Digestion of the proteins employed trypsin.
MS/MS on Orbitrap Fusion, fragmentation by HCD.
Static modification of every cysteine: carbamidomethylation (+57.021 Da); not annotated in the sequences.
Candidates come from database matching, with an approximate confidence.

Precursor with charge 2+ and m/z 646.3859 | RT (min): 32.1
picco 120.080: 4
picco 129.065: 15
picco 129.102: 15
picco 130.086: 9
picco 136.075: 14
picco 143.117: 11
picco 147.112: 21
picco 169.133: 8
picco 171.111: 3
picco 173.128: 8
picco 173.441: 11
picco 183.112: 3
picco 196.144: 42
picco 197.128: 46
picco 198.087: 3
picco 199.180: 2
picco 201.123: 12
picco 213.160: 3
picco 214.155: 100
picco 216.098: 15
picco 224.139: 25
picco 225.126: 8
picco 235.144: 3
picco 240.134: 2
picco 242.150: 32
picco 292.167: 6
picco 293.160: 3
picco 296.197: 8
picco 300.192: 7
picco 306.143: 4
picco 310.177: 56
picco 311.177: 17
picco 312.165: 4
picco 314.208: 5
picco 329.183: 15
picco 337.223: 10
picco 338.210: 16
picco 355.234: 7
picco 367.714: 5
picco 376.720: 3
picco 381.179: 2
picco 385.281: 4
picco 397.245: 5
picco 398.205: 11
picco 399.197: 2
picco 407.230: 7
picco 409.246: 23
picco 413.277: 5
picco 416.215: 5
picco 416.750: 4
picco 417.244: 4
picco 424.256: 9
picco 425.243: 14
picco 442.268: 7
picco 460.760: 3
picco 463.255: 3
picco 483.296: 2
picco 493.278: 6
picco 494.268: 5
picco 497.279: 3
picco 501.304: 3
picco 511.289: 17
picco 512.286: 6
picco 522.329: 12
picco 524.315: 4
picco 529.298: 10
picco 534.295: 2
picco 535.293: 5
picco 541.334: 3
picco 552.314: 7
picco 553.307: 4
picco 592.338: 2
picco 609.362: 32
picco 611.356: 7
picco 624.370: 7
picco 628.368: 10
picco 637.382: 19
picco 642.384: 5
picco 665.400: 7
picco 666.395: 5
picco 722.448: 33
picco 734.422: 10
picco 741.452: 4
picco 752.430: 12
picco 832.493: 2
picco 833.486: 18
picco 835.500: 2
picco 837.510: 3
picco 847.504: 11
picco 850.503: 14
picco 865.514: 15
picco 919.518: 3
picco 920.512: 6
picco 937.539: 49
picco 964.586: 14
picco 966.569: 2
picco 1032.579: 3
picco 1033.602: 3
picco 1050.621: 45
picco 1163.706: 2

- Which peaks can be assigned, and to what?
  147.112 y1 | 310.177 y2 | 409.246 y3 | 522.329 y4 | 609.362 y5 | 722.448 y6 | 850.503 y7 | 937.539 y8 | 1050.621 y9 | 1163.706 y10 | 242.150 b2 | 355.234 b3 | 442.268 b4 | 129.102 y1-H2O | 130.086 y1-NH3 | 292.167 y2-H2O | 592.338 y5-NH3 | 832.493 y7-H2O | 833.486 y7-NH3 | 416.750 y7-H2O++ | 417.244 y7-NH3++ | 919.518 y8-H2O | 920.512 y8-NH3 | 460.760 y8-NH3++ | 1033.602 y9-NH3 | 224.139 b2-H2O | 225.126 b2-NH3 | 337.223 b3-H2O | 338.210 b3-NH3 | 424.256 b4-H2O | 425.243 b4-NH3 | 552.314 b5-H2O | 665.400 b6-H2O | 752.430 b7-H2O | 865.514 b8-H2O | 964.586 b9-H2O | 214.155 a2 | 637.382 p-H2O++ | 173.128 int. LS-CO | 183.112 int. LS-H2O | 198.087 int. SQ-H2O | 201.123 int. LS | 213.160 int. LV | 216.098 int. SQ | 296.197 int. ILS-H2O | 300.192 int. SLV | 314.208 int. ILS | 329.183 int. LSQ | 413.277 int. LSLV | 416.215 int. SQLS | 463.255 int. SLVY | 136.075 Imm-Y

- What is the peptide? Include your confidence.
  QILSQLSLVYK
ID confidence: confident

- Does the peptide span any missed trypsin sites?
  Count: 0.